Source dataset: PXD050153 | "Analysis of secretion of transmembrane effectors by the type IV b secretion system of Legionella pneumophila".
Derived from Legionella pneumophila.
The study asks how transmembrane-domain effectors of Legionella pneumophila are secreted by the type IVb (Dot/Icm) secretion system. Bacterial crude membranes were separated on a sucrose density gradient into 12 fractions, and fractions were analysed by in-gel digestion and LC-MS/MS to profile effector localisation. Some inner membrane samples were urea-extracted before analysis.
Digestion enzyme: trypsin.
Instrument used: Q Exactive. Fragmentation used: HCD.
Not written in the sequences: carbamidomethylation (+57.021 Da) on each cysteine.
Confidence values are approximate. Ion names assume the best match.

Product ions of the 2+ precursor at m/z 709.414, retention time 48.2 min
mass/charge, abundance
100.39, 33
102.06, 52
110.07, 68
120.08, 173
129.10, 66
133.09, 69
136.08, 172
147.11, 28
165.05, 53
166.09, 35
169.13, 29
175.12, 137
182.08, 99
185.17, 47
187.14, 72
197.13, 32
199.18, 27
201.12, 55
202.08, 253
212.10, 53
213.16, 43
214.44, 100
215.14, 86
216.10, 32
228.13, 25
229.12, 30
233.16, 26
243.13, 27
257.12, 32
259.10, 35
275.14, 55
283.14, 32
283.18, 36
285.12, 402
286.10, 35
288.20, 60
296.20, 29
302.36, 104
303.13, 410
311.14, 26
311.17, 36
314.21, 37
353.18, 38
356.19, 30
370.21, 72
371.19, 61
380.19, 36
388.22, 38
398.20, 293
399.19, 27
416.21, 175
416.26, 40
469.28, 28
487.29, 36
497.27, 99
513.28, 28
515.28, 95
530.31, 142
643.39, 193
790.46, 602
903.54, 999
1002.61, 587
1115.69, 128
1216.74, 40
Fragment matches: 175.12 y1, 288.20 y2, 416.26 y3, 530.31 y4, 643.39 y5, 790.46 y6, 903.54 y7, 1002.61 y8, 1115.69 y9, 1216.74 y10, 202.08 b2, 303.13 b3, 416.21 b4, 515.28 b5, 513.28 y4-NH3, 285.12 b3-H2O, 286.10 b3-NH3, 398.20 b4-H2O, 399.19 b4-NH3, 497.27 b5-H2O, 275.14 a3, 388.22 a4, 487.29 a5, 185.17 internal-LV-CO, 187.14 internal-TL-CO, 197.13 internal-TL-H2O, 213.16 internal-LV, 215.14 internal-TL, 216.10 internal-NT, 228.13 internal-IN, 296.20 internal-TLV-H2O, 314.21 internal-TLV, 356.19 internal-INQ, 469.28 internal-INQI, 120.08 imm. F
Sequences that fit:
1. SNTLVIFINQIR [0.99]
PTMs: none
Intensity explained: 78%
Bond coverage: 10 of 11
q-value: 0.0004
Protein match: Protein RecA (recA, Q05358)
Species: Legionella pneumophila
Precursor neutral mass: 1416.813 Da